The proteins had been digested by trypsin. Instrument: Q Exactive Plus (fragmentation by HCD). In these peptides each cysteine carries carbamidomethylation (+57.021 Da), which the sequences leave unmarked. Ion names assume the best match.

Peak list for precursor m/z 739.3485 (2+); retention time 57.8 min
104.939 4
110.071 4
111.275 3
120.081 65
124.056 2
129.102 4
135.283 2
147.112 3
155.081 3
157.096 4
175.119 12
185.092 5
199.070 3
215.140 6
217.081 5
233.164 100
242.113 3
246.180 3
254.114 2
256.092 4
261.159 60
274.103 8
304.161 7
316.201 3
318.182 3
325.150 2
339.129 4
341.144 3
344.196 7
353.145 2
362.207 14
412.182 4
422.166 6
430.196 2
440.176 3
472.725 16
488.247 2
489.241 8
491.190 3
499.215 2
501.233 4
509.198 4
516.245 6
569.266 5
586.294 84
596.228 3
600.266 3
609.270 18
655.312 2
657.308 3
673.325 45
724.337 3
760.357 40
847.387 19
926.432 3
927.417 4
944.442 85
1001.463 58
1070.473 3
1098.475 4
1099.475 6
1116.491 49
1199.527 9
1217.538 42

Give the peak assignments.
120.081: immonium F; 155.081: internal GP; 157.096: internal PS-CO; 175.119: y1; 185.092: internal PS; 199.070: internal TN[Deamidated]-H2O; 215.140: internal LT; 217.081: internal TN[Deamidated]; 233.164: a2; 242.113: internal GPS; 256.092: internal TN[Deamidated]G-H2O; 261.159: b2; 274.103: internal TN[Deamidated]G; 304.161: y2; 344.196: b3-H2O; 362.207: b3; 412.182: internal PGQE; 472.725: y9²⁺; 489.241: y4; 501.233: y10²⁺; 516.245: b5-H2O; 569.266: y5-NH3; 586.294: y5; 600.266: y12-H2O²⁺; 609.270: y12²⁺; 655.312: y6-H2O; 657.308: y13-NH3²⁺; 673.325: y6; 760.357: y7; 847.387: y8; 926.432: y9-H2O; 927.417: y9-NH3; 944.442: y9; 1001.463: y10; 1098.475: y11-H2O; 1116.491: y11; 1199.527: y12-H2O; 1217.538: y12

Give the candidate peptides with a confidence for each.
{"FLTN[Deamidated]GPSSSPGQER": "99%"}

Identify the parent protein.
Myosin-14 (Myh14, Q6URW6), residues 333 to 346.